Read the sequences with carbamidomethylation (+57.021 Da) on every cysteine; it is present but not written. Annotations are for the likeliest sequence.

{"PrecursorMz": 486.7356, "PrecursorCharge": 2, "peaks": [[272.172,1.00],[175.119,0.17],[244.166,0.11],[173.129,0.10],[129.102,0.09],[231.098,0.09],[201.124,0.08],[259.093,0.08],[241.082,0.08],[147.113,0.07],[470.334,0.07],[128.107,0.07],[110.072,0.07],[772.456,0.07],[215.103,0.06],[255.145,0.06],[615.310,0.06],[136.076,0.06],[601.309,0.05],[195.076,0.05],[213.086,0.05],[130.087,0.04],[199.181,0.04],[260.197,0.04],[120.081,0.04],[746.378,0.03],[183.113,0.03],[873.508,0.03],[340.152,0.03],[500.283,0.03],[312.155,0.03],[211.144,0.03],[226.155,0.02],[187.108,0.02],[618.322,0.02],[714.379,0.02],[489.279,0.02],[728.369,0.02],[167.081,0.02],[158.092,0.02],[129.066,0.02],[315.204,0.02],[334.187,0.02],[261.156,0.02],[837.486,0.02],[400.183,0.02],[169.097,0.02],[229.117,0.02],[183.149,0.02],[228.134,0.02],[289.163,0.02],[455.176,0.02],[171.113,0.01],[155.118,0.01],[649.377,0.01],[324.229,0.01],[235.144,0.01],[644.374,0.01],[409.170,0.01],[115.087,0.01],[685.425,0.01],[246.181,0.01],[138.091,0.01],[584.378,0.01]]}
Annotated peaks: y1+ (175.119), y2+ (272.172), y4+ (500.283), y5+ (615.310), y6+ (714.379), b2+ (259.093), y1-NH3+ (158.092), y2-NH3+ (255.145), b2-H2O+ (241.082), b3-H2O+ (340.152), b4-H2O+ (455.176), a2+ (231.098), int VD-CO (187.108), int EV-CO (201.124), int DP (213.086), int VD (215.103), int EV (229.117)
Possible sequences:
* EEVDIDPR: near certain
Mods: none
Molecular formula: C40H65N11O17
Precursor mass error: +0.7 ppm
Share of listed intensity explained: 54%
Cleavages seen: 5 of 7
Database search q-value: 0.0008
Observed mass: 971.457 Da
Order taken from the database: I5-D6

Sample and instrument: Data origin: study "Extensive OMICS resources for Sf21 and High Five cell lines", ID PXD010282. Organisms in this study: Spodoptera frugiperda and Trichoplusia ni. Conditions of this sample: strain: Sf21; material: cells; extract: tryptic peptides, high pH reversed-phase prefractionated; method: MaxQuant Andromeda peak list, HCD FTMS. Digestion enzyme: trypsin. Fragment m/z values are singly charged equivalents where a charge could be assigned, and as recorded otherwise.